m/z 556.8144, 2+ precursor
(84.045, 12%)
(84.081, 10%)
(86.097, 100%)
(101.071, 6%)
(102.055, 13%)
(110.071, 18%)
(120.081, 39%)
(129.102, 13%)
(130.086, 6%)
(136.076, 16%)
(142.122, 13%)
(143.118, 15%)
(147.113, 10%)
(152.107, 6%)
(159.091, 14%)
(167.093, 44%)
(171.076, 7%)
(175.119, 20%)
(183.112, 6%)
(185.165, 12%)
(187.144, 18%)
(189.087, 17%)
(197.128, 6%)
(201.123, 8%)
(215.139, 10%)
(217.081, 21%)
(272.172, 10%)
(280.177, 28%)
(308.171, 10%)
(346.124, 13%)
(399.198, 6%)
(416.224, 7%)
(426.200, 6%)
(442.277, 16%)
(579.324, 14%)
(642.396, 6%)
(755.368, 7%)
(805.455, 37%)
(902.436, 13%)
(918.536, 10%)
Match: H[Carbamidomethyl]IYLLPSGR - 0.50; [Carbamidomethyl]-HIYLLPSGR - 0.40
Positional isomers that this scan does not fully resolve.
From protein: Aspartate aminotransferase, cytoplasmic (Got1, P05201) | Location: 379-387 | Species: Mus musculus
Interpreted peaks, taking the likeliest candidate:
* 175.119 = y1+
* 416.224 = y4+
* 642.396 = y6+
* 805.455 = y7+
* 918.536 = y8+
* 308.171 = b2+
* 399.198 = y4-NH3+
* 167.093 = a1+
* 280.177 = a2+
* 86.097 = L/I immonium
* 110.071 = H immonium
* 136.076 = Y immonium

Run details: Sample species: Mus musculus. Sample details: genotype: wild type. Peptides were generated by digestion with trypsin. Instrument: Q Exactive Plus, HCD.